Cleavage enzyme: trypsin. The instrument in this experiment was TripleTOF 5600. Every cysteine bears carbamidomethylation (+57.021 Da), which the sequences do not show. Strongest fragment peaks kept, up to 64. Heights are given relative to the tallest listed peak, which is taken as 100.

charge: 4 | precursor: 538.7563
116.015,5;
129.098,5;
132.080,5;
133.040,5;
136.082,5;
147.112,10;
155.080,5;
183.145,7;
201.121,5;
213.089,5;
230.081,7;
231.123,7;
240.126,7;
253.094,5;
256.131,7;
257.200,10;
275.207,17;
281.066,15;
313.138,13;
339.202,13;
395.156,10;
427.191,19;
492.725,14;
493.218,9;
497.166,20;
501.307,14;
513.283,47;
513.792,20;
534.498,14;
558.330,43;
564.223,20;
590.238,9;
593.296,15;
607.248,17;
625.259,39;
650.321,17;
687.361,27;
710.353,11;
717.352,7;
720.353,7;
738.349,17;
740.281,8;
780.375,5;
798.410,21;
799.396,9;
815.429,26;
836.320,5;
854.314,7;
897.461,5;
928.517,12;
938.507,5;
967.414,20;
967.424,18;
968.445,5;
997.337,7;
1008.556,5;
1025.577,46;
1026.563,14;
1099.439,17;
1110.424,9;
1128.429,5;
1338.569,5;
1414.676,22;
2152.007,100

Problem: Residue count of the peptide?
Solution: A total of 18 residues.

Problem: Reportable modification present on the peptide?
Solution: No, none to report.

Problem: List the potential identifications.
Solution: KHDEDIDNCPLQEGPEKK
Conf.: secure
Could also be: none

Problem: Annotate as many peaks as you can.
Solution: y1 +K at 147.11 | y2 +K at 275.21 | y4 +PE at 501.31 | y5 +G at 558.33 | y6 +E at 687.36 | y7 +Q at 815.43 | y8 +L at 928.52 | y9 +P at 1025.58 | y9^2 at 513.28 | y10^2 +C at 593.30 | y11^2 +N at 650.32 | y12 +D at 1414.68 | b5 at 625.26 | b5^2 at 313.14 | b6 +I at 738.35 | b7^2 +D at 427.19 | b8 +N at 967.41 | b9^2 +C at 564.22 | y2-H2O at 257.20 | y7-NH3 at 798.41 | b5-H2O at 607.25 | b9-NH3 at 1110.42 | a6 at 710.35 | precursor-NH3^4 at 534.50 | precursor at 2152.01 | HD internal at 253.09 | PLQ internal at 339.20 | HDED internal at 497.17

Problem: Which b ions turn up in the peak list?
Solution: b5, b6, b7, b8 and b9.

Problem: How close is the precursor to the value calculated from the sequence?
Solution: m/z calculated: 538.7548. Resulting error: +2.7 ppm.

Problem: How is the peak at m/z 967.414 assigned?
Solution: m/z 967.414 = b8; the first 8 residues (KHDEDIDN), charge 1+.

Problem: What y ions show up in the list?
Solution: y1, y2, y4, y5, y6, y7, y8, y9, y10, y11 and y12.